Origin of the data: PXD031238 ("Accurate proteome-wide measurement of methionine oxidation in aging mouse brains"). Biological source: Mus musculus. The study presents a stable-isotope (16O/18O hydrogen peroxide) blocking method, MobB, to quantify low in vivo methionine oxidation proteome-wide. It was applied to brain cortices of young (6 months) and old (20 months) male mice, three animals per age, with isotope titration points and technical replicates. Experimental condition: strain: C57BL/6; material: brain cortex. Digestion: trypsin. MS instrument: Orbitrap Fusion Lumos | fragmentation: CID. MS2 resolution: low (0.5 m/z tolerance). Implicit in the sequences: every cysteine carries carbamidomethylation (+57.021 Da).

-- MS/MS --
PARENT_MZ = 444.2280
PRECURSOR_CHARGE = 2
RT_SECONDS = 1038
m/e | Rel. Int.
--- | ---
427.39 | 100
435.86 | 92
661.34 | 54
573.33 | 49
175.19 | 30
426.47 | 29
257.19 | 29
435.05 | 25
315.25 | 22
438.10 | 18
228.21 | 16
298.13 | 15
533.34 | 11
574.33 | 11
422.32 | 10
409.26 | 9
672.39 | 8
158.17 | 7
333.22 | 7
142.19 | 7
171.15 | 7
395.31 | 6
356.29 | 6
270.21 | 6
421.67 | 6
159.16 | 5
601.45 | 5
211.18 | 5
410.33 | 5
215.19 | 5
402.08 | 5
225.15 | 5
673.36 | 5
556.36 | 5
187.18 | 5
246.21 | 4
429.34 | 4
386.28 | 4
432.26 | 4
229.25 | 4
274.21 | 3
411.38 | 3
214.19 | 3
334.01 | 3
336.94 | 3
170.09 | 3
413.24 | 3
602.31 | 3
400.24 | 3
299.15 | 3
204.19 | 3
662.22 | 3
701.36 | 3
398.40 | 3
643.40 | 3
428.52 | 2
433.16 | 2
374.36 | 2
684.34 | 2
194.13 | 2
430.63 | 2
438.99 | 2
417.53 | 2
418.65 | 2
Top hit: WQQAQAR - confident
Matched intensity: 27% | Observed mass: 886.441 Da | Residues whose order the peaks leave open: Q3-A4
Annotated peaks: 175.19 [y_1], 246.21 [y_2], 374.36 [y_3], 573.33 [y_5], 701.36 [y_6], 315.25 [b_2], 158.17 [y_1-NH3], 228.21 [y_2-H2O], 356.29 [y_3-H2O], 556.36 [y_5-NH3], 298.13 [b_2-NH3], 435.05 [parent-H2O²⁺], 574.33 [y_5 isotope]